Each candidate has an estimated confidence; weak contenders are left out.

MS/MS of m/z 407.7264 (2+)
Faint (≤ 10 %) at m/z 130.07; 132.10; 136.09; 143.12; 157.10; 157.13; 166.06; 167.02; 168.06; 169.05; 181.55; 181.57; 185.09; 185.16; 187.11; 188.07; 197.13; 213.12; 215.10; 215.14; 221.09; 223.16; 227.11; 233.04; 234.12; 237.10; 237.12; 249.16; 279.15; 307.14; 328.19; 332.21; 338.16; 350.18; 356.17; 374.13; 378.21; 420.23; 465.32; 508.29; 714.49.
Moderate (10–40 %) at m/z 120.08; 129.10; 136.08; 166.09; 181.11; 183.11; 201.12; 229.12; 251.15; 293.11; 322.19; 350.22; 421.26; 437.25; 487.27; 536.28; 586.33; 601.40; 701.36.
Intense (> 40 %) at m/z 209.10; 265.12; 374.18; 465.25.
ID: LDVHLAF
Confidence in the match: 0.90
Elemental formula: C39H59N9O10 | Monoisotopic mass: 813.4385 Da | Matched intensity: 34% | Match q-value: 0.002 | From protein: Collagen alpha-1(III) chain (COL3A1, P02461) | Protein positions: 1350-1356 | Measured neutral mass: 813.438 Da | Order taken from the database: none
Peaks accounted for: 120.08 immonium F, 166.09 y1, 201.12 a2, 229.12 b2, 237.12 y2, 322.19 internal HLA, 328.19 b3, 350.22 internal VHL, 421.26 internal VHLA, 437.25 a4, 465.25 b4, 487.27 y4, 586.33 y5, 701.36 y6

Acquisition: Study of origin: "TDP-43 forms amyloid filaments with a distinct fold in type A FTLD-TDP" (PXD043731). The analysed material came from Homo sapiens. The digestion used chymotrypsin. Precursors were fragmented using HCD; instrument: Orbitrap Eclipse.